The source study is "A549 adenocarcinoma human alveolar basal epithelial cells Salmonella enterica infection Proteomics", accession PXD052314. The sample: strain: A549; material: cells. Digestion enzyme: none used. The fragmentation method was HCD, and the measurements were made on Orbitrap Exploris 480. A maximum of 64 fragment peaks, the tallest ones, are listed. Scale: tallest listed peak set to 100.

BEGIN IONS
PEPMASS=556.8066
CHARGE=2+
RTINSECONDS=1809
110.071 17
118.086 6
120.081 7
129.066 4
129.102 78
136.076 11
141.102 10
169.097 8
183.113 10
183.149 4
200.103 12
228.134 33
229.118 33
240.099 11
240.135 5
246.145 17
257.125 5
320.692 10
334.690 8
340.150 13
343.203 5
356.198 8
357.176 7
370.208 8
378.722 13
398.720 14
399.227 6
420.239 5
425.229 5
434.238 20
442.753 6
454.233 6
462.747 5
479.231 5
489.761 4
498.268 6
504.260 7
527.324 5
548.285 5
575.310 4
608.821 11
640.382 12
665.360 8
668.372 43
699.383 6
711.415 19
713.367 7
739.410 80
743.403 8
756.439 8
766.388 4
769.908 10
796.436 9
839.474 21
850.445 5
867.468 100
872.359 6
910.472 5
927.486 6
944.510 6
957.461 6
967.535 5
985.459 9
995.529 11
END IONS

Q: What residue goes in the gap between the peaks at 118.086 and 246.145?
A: Between the peaks lies a gap of 128.059, matching glutamine (Q), for which the residue mass is 128.059.

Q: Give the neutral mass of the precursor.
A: Mass (neutral) 1111.599 Da, computed as (m/z − 1.00728) × 2.

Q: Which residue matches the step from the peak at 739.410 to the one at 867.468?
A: The gap equals 128.058 and corresponds to glutamine (Q), which has a residue mass of 128.059.

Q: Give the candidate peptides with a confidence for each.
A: APTRELAQQV (prob. 0.99)

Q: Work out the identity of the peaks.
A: 867.468 -> b8 | 739.410 -> b7 | 668.372 -> b6 | 229.118 -> y2-NH3 | 228.134 -> y2-H2O | 839.474 -> a8 | 434.238 -> b8++ | 711.415 -> a7 | 246.145 -> y2 | 200.103 -> internal-AQ | 640.382 -> a6 | 995.529 -> b9 | 141.102 -> a2 | 169.097 -> b2 | 334.690 -> b6++ | 370.208 -> b7++ | 357.176 -> y3-NH3 | 944.510 -> y8 | 498.268 -> b9++ | 118.086 -> y1 | 927.486 -> y8-NH3 | 967.535 -> a9 | 850.445 -> b8-NH3 | 257.125 -> internal-QQ | 425.229 -> b8-H2O++